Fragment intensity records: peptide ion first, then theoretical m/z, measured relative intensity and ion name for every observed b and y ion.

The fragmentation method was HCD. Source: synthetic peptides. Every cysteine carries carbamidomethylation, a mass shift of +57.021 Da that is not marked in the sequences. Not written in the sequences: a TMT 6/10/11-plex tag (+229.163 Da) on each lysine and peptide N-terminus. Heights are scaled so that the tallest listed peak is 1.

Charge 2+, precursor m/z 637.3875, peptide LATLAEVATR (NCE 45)
175.12/1.00 "y1+"
276.17/0.12 "y2+"
343.25/0.72 "b1+"
347.20/0.11 "y3+"
414.29/0.33 "b2+"
446.27/0.49 "y4+"
515.34/0.52 "b3+"
575.31/0.06 "y5+"
628.42/0.56 "b4+"
646.35/0.09 "y6+"
699.46/0.49 "b5+"
759.44/0.09 "y7+"
828.50/0.54 "b6+"
860.48/0.13 "y8+"
927.57/0.06 "b7+"
931.52/0.24 "y9+"

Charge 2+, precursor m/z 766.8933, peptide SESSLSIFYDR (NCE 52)
175.12/1.00 "y1+"
290.15/0.07 "y2+"
317.20/0.29 "b1+"
357.18/0.11 "y5++"
446.24/0.32 "b2+"
453.21/0.05 "y3+"
533.28/0.33 "b3+"
600.28/0.04 "y4+"
620.31/0.57 "b4+"
713.36/0.02 "y5+"
733.39/0.20 "b5+"
820.42/0.13 "b6+"

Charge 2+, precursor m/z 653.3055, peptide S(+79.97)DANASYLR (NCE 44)
175.12/1.00 "y1+"
288.20/0.10 "y2+"
397.17/0.05 "b1+"
451.27/0.06 "y3+"
512.20/0.08 "b2+"
538.30/0.06 "y4+"
583.23/0.04 "b3+"
609.34/0.06 "y5+"
697.28/0.07 "b4+"
723.38/0.04 "y6+"
768.31/0.02 "b5+"
794.42/0.28 "y7+"
909.44/0.04 "y8+"

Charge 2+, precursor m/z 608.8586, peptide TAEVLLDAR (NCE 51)
175.12/0.54 "y1+"
246.16/1.00 "y2+"
331.22/0.18 "b1+"
361.18/0.02 "y3+"
402.26/0.19 "b2+"
474.27/0.01 "y4+"
531.30/0.68 "b3+"
587.35/0.01 "y5+"
630.37/0.19 "b4+"
686.42/0.01 "y6+"
743.45/0.04 "b5+"

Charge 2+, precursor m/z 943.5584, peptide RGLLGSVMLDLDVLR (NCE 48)
175.12/1.00 "y1+"
288.20/0.13 "y2+"
386.27/0.14 "b1+"
387.27/0.50 "y3+"
443.29/0.10 "b2+"
456.80/0.11 "b7++"
502.30/0.04 "y4+"
522.32/0.08 "b8++"
556.38/0.04 "b3+"
578.86/0.02 "b9++"
615.38/0.21 "y5+"
636.37/0.11 "b10++"
669.46/0.03 "b4+"
726.48/0.05 "b5+"
730.41/0.02 "y6+"
813.51/0.15 "b6+"
912.58/0.12 "b7+"
1043.62/0.06 "b8+"
1156.71/0.02 "b9+"
1271.73/0.10 "b10+"
1499.85/0.02 "b12+"
1500.85/0.02 "y14+"

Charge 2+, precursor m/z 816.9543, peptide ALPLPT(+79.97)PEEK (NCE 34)
301.21/0.57 "b1+"
376.28/0.23 "y1+"
414.29/1.00 "b2+"
505.24/0.04 "y6++"
505.32/0.13 "y2+"
511.34/0.10 "b3+"
624.43/0.53 "b4+"
634.36/0.03 "y3+"
666.85/0.01 "y9++"
731.41/0.79 "y4+"
1009.48/0.05 "y6+"
1219.62/0.04 "y8+"